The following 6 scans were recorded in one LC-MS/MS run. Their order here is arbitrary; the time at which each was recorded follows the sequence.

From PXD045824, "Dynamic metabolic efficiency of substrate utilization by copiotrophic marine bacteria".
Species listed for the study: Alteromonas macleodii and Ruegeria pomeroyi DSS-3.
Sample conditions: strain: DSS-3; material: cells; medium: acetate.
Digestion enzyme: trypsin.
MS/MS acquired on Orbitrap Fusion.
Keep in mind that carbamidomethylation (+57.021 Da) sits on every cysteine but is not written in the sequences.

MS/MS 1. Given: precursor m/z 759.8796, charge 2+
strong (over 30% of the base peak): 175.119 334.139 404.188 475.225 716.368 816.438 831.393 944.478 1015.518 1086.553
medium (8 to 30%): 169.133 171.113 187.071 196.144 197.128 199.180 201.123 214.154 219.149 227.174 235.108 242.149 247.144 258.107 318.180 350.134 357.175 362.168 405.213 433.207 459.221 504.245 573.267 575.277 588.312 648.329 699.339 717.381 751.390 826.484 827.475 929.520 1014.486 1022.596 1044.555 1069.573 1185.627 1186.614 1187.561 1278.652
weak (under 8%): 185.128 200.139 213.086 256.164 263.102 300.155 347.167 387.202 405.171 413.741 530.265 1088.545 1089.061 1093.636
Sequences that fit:
1. ADFVAALDQLAGGDR 0.99
Peak assignments:
y11: 1086.553
y10: 1015.518
b3: 334.139
y9: 944.478
y8: 831.393
y7: 716.368
y1: 175.119
y5: 475.225
y4: 404.188
QL internal: 242.149
VA internal: 171.113
FV-CO internal: 219.149
b4: 433.207
b5: 504.245
y12: 1185.627
QL-CO internal: 214.154
y7-NH3: 699.339
y6: 588.312
b2: 187.071
FV internal: 247.144
LDQ internal: 357.175
DF-CO internal: 235.108
FVA internal: 318.180
b6: 575.277
DFV internal: 362.168
a4: 405.213
DF internal: 263.102
AL internal: 185.128
AAL internal: 256.164
y3: 347.167
ALD internal: 300.155
Retention time: 121.8 min

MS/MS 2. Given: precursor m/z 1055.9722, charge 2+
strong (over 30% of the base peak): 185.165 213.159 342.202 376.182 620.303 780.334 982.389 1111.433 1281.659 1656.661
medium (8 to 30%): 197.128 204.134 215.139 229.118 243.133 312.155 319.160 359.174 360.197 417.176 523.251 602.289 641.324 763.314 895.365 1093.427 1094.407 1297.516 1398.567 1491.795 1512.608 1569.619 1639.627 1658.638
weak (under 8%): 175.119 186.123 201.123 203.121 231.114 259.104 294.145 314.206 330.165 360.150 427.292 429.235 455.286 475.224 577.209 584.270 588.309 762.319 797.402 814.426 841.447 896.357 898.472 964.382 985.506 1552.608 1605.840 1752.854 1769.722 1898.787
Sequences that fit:
1. LVEISGNTWESDCPFGDGK 0.99
Peak assignments:
b3: 342.202
b2: 213.159
y6: 620.303
a2: 185.165
y9: 982.389
y7: 780.334
y10: 1111.433
y4: 376.182
y15: 1656.661
y2: 204.134
y11: 1297.516
y14: 1569.619
EI-CO internal: 215.139
y12: 1398.567
TWE internal: 417.176
y8: 895.365
y15-NH3: 1639.627
EIS-H2O internal: 312.155
y6-H2O: 602.289
y5: 523.251
y13: 1512.608
VE internal: 229.118
EI internal: 243.133
y10-H2O: 1093.427
y7-NH3: 763.314
y10-NH3: 1094.407
y3: 319.160
y14-NH3: 1552.608
b4: 455.286
a4: 427.292
IS internal: 201.123
a3: 314.206
SGN internal: 259.104
VEIS internal: 429.235
SGNT internal: 360.150
y7-H2O: 762.319
b8-NH3: 797.402
EIS internal: 330.165
y9-H2O: 964.382
y17: 1898.787
b8: 814.426
y2-H2O: 186.123
Probably co-isolated: VMQFNPLPQASGPGVIDAGGR, charge 2, m/z 1056.04; its peaks: y1 175.119, b3 359.174, y4 360.197, y5 475.224, y6 588.309, y9 841.447, y10 898.472, y11 985.506, y14 1281.659, y16 1491.795, y17 1605.840
Retention time: 100.6 min

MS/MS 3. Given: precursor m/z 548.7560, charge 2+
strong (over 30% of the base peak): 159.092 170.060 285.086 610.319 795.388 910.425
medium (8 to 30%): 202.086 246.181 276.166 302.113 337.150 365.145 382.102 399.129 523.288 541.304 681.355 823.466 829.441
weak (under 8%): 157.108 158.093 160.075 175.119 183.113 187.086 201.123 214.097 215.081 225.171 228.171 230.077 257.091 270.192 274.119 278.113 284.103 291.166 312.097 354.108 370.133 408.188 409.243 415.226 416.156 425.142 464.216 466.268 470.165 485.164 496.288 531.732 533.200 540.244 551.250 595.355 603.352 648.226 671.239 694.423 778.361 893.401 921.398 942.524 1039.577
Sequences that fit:
1. WDNASGGYVK 0.99
Peak assignments:
imm W: 159.092
y9: 910.425
y6: 610.319
y5: 523.288
y7: 681.355
y2: 246.181
b2: 302.113
b3-NH3: 399.129
SGGY internal: 365.145
y4: 466.268
GGY internal: 278.113
y3: 409.243
y9-NH3: 893.401
b4-NH3: 470.165
b3: 416.156
a2: 274.119
b7-NH3: 671.239
DN internal: 230.077
precursor-NH3^2: 540.244
y2-H2O: 228.171
b2-H2O: 284.103
Retention time: 52.9 min

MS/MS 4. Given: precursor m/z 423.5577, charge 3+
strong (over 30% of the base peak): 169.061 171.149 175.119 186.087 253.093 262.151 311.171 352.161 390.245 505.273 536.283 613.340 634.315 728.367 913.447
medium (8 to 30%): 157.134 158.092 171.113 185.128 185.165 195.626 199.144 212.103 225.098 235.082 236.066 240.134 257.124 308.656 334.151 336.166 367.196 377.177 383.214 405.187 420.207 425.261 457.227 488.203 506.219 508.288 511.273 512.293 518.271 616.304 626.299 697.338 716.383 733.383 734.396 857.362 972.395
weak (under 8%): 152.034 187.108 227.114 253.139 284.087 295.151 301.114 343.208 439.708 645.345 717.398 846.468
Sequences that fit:
1. DHVALVEDSRK 0.99
Peak assignments:
b2: 253.093
y5: 634.315
y3: 390.245
b5: 536.283
b3: 352.161
y4: 505.273
y5-H2O: 616.304
y6: 733.383
y5-H2O^2: 308.656
LVED internal: 457.227
a5: 508.288
VA internal: 171.113
b4^2: 212.103
a2: 225.098
b4-H2O: 405.187
y3^2: 195.626
AL-CO internal: 157.134
y6^2: 367.196
b3-H2O: 334.151
b5-H2O: 518.271
b2-H2O: 235.082
AL internal: 185.128
y7: 846.468
y4^2: 253.139
Probably co-isolated: ANAVGQDTSLHR, charge 3, m/z 423.55; its peaks: y1 175.119, b2 186.087, b3 257.124, y3 425.261, y4 512.293, y5 613.340, y6 728.367, y8 913.447
Retention time: 37.9 min

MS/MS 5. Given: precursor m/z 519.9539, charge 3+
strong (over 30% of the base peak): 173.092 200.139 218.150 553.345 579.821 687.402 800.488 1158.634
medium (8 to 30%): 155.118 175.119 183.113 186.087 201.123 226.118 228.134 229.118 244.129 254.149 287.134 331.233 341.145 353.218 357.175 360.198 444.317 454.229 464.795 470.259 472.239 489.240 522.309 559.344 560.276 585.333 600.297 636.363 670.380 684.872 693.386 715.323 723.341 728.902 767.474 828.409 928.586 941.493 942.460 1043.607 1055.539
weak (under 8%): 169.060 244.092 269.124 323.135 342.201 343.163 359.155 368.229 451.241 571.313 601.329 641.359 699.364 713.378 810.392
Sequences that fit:
1. TANIDDKLQDLIAK 0.99
Peak assignments:
y2-H2O: 200.139
y2: 218.150
b2: 173.092
y7: 800.488
y10^2: 579.821
y6: 687.402
y10: 1158.634
y9^2: 522.309
y4: 444.317
NI internal: 228.134
y5: 559.344
y12^2: 693.386
y3: 331.233
b3: 287.134
AN internal: 186.087
LQD internal: 357.175
y11^2: 636.363
y2-NH3: 201.123
y8^2: 464.795
LQDL internal: 470.259
IDDK internal: 472.239
y6-NH3: 670.380
y9: 1043.607
y12-NH3^2: 684.872
DK internal: 244.129
ID internal: 229.118
y8: 928.586
y13^2: 728.902
QD internal: 244.092
DLI internal: 342.201
DDK internal: 359.155
y10-NH3^2: 571.313
NID internal: 343.163
b3-H2O: 269.124
Retention time: 91.7 min

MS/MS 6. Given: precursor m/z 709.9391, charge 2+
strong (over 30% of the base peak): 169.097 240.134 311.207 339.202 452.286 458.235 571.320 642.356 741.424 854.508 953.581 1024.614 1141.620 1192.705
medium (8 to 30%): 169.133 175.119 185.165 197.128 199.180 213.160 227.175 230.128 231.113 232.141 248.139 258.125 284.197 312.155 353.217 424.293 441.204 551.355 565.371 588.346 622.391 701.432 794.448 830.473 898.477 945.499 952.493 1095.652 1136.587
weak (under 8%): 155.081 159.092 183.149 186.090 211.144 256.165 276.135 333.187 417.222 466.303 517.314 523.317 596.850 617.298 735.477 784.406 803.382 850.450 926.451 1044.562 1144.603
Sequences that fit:
1. LLPAAVLVALPEGR 0.99
Peak assignments:
y8: 854.508
PAA internal: 240.134
y7: 741.424
y6: 642.356
PAAV internal: 339.202
y4: 458.235
PAAVL internal: 452.286
PA internal: 169.097
y5: 571.320
y12: 1192.705
y9: 953.581
y10: 1024.614
a2: 199.180
y2: 232.141
y12-NH3^2: 588.346
y1: 175.119
y11: 1095.652
LPAA internal: 353.217
VL-CO internal: 185.165
PAAVLV internal: 551.355
b6: 565.371
precursor-NH3^2: 701.432
b2: 227.175
VL internal: 213.160
AVL internal: 284.197
LP-CO internal: 183.149
b5: 466.303
LP internal: 211.144
y12^2: 596.850
Probably co-isolated: QFPVDEIAALASR, charge 2, m/z 708.88; its peaks: b2 276.135, y3 333.187, y8 830.473, y9 945.499, y10 1044.562, y11 1141.620
Retention time: 118.0 min